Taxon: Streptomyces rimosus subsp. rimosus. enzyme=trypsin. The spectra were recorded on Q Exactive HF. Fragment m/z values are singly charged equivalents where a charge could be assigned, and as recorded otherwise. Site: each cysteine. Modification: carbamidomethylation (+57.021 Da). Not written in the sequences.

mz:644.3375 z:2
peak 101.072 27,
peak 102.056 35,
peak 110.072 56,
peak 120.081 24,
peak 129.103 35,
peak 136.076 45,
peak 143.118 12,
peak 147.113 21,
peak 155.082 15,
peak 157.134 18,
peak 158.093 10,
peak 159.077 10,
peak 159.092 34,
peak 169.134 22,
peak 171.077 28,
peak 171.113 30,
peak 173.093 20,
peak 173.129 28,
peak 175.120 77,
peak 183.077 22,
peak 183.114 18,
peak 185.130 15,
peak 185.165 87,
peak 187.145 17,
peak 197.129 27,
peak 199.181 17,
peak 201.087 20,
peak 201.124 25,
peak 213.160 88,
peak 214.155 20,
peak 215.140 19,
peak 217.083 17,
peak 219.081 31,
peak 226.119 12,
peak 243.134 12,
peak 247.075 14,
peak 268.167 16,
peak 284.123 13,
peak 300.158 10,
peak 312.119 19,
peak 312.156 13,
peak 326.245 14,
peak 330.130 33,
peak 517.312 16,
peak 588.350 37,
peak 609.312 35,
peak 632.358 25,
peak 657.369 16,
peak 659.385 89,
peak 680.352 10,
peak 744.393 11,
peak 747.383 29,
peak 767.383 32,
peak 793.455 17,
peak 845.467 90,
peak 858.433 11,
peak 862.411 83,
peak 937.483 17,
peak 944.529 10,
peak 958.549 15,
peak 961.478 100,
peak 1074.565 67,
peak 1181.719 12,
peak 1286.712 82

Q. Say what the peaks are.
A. 102.056 a(1), 158.093 y(1)-NH3, 159.092 W immonium, 173.093 a(2), 175.120 y(1), 183.077 b(2)-H2O, 201.087 b(2), 312.119 b(3)-H2O, 330.130 b(3), 517.312 y(5), 588.350 y(6), 659.385 y(7), 845.467 y(8), 958.549 y(9)

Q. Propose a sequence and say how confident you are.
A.
* EAELWAATAAVR (99%)

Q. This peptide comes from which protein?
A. Mannosylglycerate hydrolase (mngB, A0ABY3Z5J5), residues 541 to 552.